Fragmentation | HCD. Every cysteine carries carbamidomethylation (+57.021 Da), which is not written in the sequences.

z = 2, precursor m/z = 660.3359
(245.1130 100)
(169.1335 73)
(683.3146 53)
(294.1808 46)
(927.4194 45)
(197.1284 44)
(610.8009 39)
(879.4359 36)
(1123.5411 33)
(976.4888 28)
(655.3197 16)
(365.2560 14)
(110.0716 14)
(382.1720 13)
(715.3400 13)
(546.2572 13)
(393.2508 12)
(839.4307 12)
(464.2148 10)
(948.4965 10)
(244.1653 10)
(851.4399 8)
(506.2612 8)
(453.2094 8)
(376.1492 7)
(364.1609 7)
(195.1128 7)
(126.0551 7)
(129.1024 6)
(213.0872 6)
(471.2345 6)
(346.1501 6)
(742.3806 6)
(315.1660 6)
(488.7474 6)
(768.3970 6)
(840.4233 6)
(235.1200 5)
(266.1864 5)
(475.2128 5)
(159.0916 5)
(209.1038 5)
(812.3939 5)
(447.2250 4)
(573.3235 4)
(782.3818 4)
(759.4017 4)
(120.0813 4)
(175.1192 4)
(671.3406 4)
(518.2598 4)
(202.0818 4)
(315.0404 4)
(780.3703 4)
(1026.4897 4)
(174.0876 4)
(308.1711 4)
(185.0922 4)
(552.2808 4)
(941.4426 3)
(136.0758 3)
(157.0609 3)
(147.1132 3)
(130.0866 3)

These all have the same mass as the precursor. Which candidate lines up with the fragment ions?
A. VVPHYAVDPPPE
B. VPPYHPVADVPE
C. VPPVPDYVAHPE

VPPVPDYVAHPE, listed as C.

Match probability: 99%
Peaks accounted for: immonium H = 110.0716 | immonium Y = 136.0758 | a2 = 169.1335 | PD-CO internal = 185.0922 | PP internal = 195.1128 | b2 = 197.1284 | AH internal = 209.1038 | PD internal = 213.0872 | HP internal = 235.1200 | y2 = 245.1130 | a3 = 266.1864 | b3 = 294.1808 | VAH internal = 308.1711 | y3-H2O = 364.1609 | a4 = 365.2560 | PDY internal = 376.1492 | y3 = 382.1720 | b4 = 393.2508 | y4 = 453.2094 | y8^2 = 464.2148 | YVAH internal = 471.2345 | PPVPD internal = 506.2612 | PDYVA internal = 546.2572 | y5 = 552.2808 | y11^2 = 610.8009 | PVPDYV internal = 671.3406 | PDYVAH internal = 683.3146 | y6 = 715.3400 | b7 = 768.3970 | y8 = 927.4194 | y9 = 1026.4897 | y10 = 1123.5411